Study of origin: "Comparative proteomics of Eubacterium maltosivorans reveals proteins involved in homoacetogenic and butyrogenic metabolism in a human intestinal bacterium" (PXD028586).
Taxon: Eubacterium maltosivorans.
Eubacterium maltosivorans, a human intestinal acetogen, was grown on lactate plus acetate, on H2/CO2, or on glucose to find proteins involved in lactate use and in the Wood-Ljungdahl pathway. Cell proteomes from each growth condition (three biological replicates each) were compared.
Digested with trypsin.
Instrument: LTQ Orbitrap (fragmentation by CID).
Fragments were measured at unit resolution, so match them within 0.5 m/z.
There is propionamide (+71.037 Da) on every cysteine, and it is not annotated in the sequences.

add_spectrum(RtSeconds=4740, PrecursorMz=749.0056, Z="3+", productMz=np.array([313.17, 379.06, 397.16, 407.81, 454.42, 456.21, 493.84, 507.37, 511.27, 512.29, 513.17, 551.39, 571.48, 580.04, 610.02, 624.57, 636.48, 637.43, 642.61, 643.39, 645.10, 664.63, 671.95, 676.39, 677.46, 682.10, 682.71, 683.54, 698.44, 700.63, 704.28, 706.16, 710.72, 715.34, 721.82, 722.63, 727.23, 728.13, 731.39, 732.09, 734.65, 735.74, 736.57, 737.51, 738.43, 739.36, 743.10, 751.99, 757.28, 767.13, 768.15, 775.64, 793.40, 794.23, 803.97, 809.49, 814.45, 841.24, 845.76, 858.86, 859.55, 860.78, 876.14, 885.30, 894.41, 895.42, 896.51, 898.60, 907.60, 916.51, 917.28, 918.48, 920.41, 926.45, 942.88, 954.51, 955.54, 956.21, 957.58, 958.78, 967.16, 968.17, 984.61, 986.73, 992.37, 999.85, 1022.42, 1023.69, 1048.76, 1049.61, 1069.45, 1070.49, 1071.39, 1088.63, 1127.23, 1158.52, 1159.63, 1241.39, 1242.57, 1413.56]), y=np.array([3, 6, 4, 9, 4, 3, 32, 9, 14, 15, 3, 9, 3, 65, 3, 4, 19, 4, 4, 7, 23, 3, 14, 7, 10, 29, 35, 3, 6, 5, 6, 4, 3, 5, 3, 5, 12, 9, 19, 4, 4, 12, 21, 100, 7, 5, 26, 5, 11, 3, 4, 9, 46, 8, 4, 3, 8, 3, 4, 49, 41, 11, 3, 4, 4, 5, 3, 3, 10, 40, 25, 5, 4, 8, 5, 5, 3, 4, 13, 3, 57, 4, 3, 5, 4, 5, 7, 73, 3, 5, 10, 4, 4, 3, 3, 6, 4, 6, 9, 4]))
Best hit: QALTDMDQAIGDGDHGINMSR
P(correct): 99%
PTMs: none; Theoretical neutral mass: 2243.9899 Da; Mass error: +2.2 ppm; Explained intensity: 53%; Backbone bonds with an ion: 14 of 20; Measured neutral mass: 2243.995 Da; Residues the ladder does not order: Q1-A2, G13-D14, G16-I17, N18-R21
What each peak is: {"y4": 507.37, "y6": 677.46, "y7": 814.45, "y7^2": 407.81, "y9^2": 493.84, "y10^2": 551.39, "y11": 1158.52, "y11^2": 580.04, "y12^2": 636.48, "y13^2": 671.95, "y14^2": 735.74, "y15^2": 793.40, "y16^2": 858.86, "y17^2": 916.51, "y18^2": 967.16, "y18^3": 645.10, "y19^2": 1023.69, "y19^3": 682.71, "b3": 313.17, "y17-H2O^2": 907.60, "b5-H2O": 511.27, "b5-NH3": 512.29, "b7-H2O": 757.28, "b10-H2O": 1069.45, "b12-NH3": 1242.57, "parent-H2O^3": 743.10, "b5-NH3 13C": 513.17, "y11 13C": 1159.63}